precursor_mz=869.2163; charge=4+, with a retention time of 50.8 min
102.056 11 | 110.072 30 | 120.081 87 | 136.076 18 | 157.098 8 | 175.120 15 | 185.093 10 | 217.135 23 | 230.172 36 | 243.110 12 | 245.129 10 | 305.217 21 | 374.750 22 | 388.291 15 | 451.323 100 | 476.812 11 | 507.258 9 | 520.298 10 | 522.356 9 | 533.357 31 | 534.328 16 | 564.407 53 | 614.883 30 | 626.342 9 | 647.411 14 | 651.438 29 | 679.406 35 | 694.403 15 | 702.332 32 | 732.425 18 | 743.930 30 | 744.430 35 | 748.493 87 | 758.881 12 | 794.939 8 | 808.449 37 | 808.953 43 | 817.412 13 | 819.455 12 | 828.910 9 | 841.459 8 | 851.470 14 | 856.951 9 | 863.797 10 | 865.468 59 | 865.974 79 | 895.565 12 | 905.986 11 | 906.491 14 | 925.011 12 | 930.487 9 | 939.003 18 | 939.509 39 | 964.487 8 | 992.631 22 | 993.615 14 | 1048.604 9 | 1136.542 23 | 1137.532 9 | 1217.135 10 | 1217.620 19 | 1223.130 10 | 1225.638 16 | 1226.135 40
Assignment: [+304.2071]-K[+304.2071]QSLYEEENFFSENQPFPSLK[+304.2071]
Assignment confidence: secure, 99%
Mods: a TMTpro tag on the N-terminus, a TMTpro tag on K1 and a TMTpro tag on K21 | Theoretical neutral mass: 3472.8336 Da | Cleavages seen: 13 of 20 | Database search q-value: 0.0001 | Taxon: Mus musculus | Neutral mass: 3472.836 Da | Order not shown by the fragments: K1-S3, F11-P16
Fragment annotation: 451.323 (y_1+), 564.407 (y_2+), 651.438 (y_3+), 748.493 (y_4+), 374.750 (y_4++), 895.565 (y_5+), 476.812 (b_3++), 533.357 (b_4++), 614.883 (b_5++), 679.406 (b_6++), 743.930 (b_7++), 808.449 (b_8++), 865.468 (b_9++), 939.003 (b_10++), 856.951 (b_9-NH3++), 930.487 (b_10-NH3++), 157.098 (int(PS-CO)), 185.093 (int(PS)), 217.135 (int(PF-CO)), 243.110 (int(NQ)), 245.129 (int(PF)), 102.056 (immonium E), 120.081 (immonium F), 136.076 (immonium Y), 305.217 (cleaved tag), 744.430 (b_7++ iso1), 808.953 (b_8++ iso1), 865.974 (b_9++ iso1), 939.509 (b_10++ iso1)

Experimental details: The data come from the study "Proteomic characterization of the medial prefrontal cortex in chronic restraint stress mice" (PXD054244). The sample was prepared from Mus musculus. For digestion, trypsin was used. MS instrument: Orbitrap Fusion Lumos.